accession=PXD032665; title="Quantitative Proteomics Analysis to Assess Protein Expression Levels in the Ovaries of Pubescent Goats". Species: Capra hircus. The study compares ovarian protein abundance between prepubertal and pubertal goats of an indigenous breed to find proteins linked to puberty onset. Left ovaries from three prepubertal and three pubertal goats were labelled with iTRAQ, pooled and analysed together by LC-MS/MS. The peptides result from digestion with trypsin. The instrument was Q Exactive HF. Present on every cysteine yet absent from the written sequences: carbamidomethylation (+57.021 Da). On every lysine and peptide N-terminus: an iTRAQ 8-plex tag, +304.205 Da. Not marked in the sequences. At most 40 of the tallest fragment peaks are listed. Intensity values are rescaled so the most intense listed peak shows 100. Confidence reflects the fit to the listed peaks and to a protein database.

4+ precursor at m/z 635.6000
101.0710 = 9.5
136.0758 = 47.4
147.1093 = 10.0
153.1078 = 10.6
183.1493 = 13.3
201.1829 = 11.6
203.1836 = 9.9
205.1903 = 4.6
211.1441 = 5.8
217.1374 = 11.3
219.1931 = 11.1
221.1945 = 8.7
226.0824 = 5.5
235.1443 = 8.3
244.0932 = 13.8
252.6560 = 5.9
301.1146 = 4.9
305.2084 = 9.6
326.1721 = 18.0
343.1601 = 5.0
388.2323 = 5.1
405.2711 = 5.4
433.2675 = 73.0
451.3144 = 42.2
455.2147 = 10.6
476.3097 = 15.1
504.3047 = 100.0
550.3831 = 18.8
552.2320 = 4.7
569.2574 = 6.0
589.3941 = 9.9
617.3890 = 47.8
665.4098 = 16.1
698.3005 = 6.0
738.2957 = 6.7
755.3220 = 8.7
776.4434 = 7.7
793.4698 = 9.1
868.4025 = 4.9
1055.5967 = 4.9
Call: QAIPLDENEGIYVQDVK
Reliability: near certain
Calculated mass: 2538.3791 Da
Precursor error: -3.2 ppm
Bond coverage: 8 of 16
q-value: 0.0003
Protein match: Major vault protein (MVP, A0A452DVK6)
Location: 378-394
Observed mass: 2538.371 Da
Residues the ladder does not order: P4-I11, Y12-V13
Assignments: 101.0710 (imm Q); 136.0758 (imm Y); 183.1493 (internal-IP-CO); 211.1441 (internal-IP); 226.0824 (internal-EN-H2O); 244.0932 (internal-EN); 301.1146 (internal-NEG); 305.2084 (intact tag); 343.1601 (internal-VQD); 388.2323 (y(4)-H2O++); 405.2711 (a(1)+); 433.2675 (b(1)+); 451.3144 (y(1)+); 476.3097 (a(2)+); 504.3047 (b(2)+); 550.3831 (y(2)+); 589.3941 (a(3)+); 617.3890 (b(3)+); 665.4098 (y(3)+); 776.4434 (y(4)-NH3+); 793.4698 (y(4)+); 1055.5967 (y(6)+)